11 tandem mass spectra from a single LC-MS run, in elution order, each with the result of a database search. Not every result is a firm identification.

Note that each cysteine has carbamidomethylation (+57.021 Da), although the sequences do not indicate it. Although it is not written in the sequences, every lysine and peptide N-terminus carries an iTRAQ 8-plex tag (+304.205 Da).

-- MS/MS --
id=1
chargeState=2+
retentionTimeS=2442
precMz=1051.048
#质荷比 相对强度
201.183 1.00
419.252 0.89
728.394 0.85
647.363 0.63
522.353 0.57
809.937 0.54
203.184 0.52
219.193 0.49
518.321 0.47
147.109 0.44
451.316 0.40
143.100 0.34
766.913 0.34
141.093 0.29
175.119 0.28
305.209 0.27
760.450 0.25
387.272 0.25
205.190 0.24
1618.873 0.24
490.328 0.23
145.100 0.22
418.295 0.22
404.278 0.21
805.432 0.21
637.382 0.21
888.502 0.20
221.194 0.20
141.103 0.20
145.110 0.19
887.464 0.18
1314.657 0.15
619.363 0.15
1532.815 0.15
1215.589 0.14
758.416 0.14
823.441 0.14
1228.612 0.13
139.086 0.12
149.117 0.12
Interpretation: NVELQCLDADDAK via the M+2 peak [99%]
Ions assigned:
- intact tag, 305.209
- b_1, 419.252
- y_1, 451.316
- a_2, 490.328
- b_2, 518.321
- y_2, 522.353
- a_3, 619.363
- y_3, 637.382
- b_3, 647.363
- b_4, 760.450
- y_5-H2O, 805.432
- y_5, 823.441
- b_5, 888.502

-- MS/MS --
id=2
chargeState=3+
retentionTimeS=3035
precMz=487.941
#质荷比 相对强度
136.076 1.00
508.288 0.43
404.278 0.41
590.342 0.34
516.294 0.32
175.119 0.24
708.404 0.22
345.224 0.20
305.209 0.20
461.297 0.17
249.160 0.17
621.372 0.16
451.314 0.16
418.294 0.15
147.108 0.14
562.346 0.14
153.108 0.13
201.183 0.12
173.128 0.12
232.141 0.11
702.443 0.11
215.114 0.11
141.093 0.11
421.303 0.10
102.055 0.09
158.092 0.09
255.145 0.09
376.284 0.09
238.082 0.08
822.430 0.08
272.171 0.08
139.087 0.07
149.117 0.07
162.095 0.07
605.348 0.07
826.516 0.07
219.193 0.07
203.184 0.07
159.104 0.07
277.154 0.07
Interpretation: VGEYSLYIGR via the M+1 peak [99%]
Ions assigned:
- imm. E, 102.055
- imm. Y, 136.076
- y_1-NH3, 158.092
- y_1, 175.119
- y_2-NH3, 215.114
- y_2, 232.141
- int LY-CO, 249.160
- int LY, 277.154
- y_3, 345.224
- a_1, 376.284
- b_1, 404.278
- y_4, 508.288
- a_3, 562.346
- b_3, 590.342
- y_5, 621.372
- y_6, 708.404
- b_5-H2O, 822.430

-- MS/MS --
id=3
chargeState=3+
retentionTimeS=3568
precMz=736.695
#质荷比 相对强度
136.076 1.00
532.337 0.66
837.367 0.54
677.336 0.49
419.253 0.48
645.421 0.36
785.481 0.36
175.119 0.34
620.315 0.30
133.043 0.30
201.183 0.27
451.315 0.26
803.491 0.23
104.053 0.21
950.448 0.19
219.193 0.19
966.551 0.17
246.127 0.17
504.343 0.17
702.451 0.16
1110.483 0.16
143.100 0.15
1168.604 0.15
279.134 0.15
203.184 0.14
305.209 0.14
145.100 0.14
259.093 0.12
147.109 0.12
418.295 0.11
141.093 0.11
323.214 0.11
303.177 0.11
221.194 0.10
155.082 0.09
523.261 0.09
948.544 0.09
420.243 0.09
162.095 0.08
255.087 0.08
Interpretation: NLIGTYMCICGPGYQR via the M+1 peak [99%]
Ions assigned:
- imm. M, 104.053
- imm. C(cam), 133.043
- imm. Y, 136.076
- int GP, 155.082
- y_1, 175.119
- y_2, 303.177
- b_1, 419.253
- a_2, 504.343
- y_4, 523.261
- b_2, 532.337
- y_5, 620.315
- b_3, 645.421
- y_6, 677.336
- b_4, 702.451
- b_5-H2O, 785.481
- b_5, 803.491
- y_7, 837.367
- b_6-H2O, 948.544
- y_8, 950.448
- b_6, 966.551
- y_9, 1110.483

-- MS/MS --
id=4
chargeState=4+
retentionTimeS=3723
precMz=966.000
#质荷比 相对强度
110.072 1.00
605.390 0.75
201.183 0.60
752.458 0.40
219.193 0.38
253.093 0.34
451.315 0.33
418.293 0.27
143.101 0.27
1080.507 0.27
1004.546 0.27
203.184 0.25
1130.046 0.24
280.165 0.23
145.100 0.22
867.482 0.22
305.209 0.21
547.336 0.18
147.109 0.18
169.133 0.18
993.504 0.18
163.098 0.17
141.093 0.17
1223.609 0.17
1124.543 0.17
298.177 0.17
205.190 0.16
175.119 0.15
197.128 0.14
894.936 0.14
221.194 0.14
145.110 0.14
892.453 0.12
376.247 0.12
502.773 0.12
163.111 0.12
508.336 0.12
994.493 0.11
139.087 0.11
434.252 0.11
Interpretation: LESEETMVLEAHDAQGDVPVTVTVHDFPGK via the M+2 peak [99%]
Ions assigned:
- imm. H, 110.072
- int VP-CO, 169.133
- int VP, 197.128
- int HD, 253.093
- int PVT-H2O, 280.165
- int PVT, 298.177
- intact tag, 305.209
- b_1, 418.293
- y_5++, 434.252
- y_1, 451.315
- y_6++, 502.773
- y_2, 508.336
- b_2, 547.336
- y_3, 605.390
- y_4, 752.458
- y_5, 867.482
- b_5, 892.453
- b_13++, 894.936
- b_6, 993.504
- b_15++, 994.493
- y_6, 1004.546
- b_17++, 1080.507
- b_7, 1124.543
- b_18++, 1130.046
- b_8, 1223.609

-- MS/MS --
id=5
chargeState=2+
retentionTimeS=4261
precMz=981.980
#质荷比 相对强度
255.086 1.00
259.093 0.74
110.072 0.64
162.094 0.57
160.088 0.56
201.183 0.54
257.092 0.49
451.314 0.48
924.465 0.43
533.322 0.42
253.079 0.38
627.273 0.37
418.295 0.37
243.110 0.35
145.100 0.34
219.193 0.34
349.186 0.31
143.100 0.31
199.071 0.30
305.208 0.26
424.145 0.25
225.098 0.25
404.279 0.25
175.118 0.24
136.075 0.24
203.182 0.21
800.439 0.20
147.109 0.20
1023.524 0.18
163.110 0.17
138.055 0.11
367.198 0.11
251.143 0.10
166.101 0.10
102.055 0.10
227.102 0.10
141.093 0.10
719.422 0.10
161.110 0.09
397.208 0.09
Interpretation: IDFEDVIAEPEGTHS [80%]
Ions assigned:
- imm. E, 102.055
- imm. H, 110.072
- y_2-H2O, 225.098
- y_2, 243.110
- b_1, 418.295
- b_2, 533.322
- y_6, 627.273
- b_5, 924.465
- b_6, 1023.524

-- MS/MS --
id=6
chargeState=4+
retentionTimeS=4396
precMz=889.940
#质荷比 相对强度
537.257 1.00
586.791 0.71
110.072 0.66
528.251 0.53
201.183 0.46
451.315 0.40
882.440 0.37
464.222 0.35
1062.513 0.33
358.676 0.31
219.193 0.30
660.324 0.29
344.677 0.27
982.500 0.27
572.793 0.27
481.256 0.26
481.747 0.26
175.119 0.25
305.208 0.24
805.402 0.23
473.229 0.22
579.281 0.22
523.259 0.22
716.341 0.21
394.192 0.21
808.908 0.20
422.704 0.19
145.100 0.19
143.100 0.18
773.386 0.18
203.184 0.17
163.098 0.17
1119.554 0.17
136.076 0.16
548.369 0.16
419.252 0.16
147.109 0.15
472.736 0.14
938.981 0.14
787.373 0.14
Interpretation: NCHAGTQVFLCSLFAPVCLDRPIYPCR via the M+1 peak [99%]
Ions assigned:
- imm. H, 110.072
- imm. Y, 136.076
- y_1, 175.119
- b_3++, 358.676
- b_4++, 394.192
- b_1, 419.252
- b_5++, 422.704
- b_6-H2O++, 464.222
- y_7-NH3++, 472.736
- b_6++, 473.229
- y_7++, 481.256
- b_7-H2O++, 528.251
- b_7++, 537.257
- b_2, 579.281
- b_8++, 586.791
- b_9++, 660.324
- b_3, 716.341
- y_12++, 773.386
- b_4, 787.373
- y_6, 805.402
- y_13++, 808.908
- y_14++, 882.440
- y_15++, 938.981
- y_16++, 982.500
- y_17++, 1062.513

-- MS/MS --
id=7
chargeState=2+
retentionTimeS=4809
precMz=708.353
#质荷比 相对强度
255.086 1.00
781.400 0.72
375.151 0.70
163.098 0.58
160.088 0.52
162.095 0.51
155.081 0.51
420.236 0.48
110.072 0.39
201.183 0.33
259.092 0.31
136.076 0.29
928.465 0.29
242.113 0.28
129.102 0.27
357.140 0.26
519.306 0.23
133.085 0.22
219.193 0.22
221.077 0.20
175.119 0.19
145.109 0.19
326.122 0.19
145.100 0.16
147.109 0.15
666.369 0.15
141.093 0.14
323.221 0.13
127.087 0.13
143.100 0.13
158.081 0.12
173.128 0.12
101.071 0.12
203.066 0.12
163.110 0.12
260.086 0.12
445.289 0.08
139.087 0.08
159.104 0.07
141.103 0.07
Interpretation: DVFDFIPGSD [99%]
Ions assigned:
- y_2-H2O, 203.066
- y_2, 221.077
- int PGS, 242.113
- y_3-H2O, 260.086
- y_4-H2O, 357.140
- y_4, 375.151
- b_1, 420.236
- b_2, 519.306
- b_3, 666.369
- b_4, 781.400
- b_5, 928.465

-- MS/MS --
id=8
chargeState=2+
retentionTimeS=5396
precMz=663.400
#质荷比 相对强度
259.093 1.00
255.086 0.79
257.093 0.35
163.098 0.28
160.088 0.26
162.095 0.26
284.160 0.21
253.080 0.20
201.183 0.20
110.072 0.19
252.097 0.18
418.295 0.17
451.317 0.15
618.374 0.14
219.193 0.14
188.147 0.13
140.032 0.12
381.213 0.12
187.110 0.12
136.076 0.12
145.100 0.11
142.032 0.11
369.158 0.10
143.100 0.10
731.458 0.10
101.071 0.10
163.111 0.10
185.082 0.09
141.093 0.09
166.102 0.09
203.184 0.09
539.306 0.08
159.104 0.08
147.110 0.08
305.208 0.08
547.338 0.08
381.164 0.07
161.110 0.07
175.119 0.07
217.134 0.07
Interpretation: LEAIITPPPA [85%]
Ions assigned:
- y_2, 187.110
- y_3, 284.160
- y_4, 381.213
- b_1, 418.295
- b_2, 547.338
- b_3, 618.374
- b_4, 731.458

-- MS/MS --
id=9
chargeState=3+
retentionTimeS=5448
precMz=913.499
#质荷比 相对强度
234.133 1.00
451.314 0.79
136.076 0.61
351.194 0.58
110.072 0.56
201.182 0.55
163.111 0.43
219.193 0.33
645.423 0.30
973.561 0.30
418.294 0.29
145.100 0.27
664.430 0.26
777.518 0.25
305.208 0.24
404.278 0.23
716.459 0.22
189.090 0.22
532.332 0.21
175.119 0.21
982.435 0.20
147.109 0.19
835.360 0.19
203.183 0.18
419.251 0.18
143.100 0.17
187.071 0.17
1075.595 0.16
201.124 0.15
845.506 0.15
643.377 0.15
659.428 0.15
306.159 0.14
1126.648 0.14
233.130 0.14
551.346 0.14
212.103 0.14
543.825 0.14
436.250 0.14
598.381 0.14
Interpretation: VFLIYEGYEGLVEGGENIK via the M+1 peak [65%]
Ions assigned:
- imm. Y, 136.076
- b_1, 404.278
- y_1, 451.314
- b_2, 551.346
- b_3, 664.430
- b_4, 777.518
- b_7, 1126.648

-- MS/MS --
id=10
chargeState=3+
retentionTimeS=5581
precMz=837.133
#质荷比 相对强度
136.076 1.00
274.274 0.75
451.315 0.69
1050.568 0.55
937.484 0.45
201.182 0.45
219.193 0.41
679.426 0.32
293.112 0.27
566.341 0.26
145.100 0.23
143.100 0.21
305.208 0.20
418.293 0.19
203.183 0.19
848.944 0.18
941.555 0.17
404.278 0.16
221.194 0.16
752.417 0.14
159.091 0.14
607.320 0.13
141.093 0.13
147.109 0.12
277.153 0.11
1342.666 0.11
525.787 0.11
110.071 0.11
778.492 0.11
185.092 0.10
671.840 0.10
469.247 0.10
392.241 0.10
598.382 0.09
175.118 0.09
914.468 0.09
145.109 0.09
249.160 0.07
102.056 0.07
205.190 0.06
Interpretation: SSSGSLGGLYELIYVLDK [99%]
Ions assigned:
- imm. E, 102.056
- imm. Y, 136.076
- int LY-CO, 249.160
- int LY, 277.153
- int YE, 293.112
- intact tag, 305.208
- b_1, 392.241
- y_1, 451.315
- y_2, 566.341
- y_3, 679.426
- y_4, 778.492
- b_8, 937.484
- y_5, 941.555
- b_9, 1050.568
- b_11, 1342.666

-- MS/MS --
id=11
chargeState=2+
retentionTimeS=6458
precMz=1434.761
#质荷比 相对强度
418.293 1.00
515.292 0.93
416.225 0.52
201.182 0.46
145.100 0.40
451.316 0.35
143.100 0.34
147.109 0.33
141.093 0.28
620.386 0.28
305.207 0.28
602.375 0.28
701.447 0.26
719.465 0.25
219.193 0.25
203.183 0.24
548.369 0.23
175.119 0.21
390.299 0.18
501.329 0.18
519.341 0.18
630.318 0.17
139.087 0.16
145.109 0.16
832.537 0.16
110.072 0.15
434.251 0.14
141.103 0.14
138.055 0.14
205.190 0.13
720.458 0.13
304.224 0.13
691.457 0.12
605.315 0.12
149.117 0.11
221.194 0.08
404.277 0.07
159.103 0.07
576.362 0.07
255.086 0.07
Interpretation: LTTVLNSGFLDEWLTLEDVPSGR via the M+2 peak [90%]
Ions assigned:
- y_1, 175.119
- a_1, 390.299
- y_4, 416.225
- b_1, 418.293
- b_2-H2O, 501.329
- y_5, 515.292
- b_2, 519.341
- b_3-H2O, 602.375
- b_3, 620.386
- y_6, 630.318
- b_4-H2O, 701.447
- b_4, 719.465
- b_5, 832.537

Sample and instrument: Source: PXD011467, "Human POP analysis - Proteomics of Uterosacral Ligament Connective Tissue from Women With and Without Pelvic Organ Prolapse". Organism of origin: Homo sapiens. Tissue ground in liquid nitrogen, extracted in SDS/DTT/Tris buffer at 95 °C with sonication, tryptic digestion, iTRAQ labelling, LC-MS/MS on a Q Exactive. Sample conditions: material: uterosacral ligament connective tissue. Proteins were subjected to digestion with trypsin. Tandem mass spectra were obtained on Q Exactive.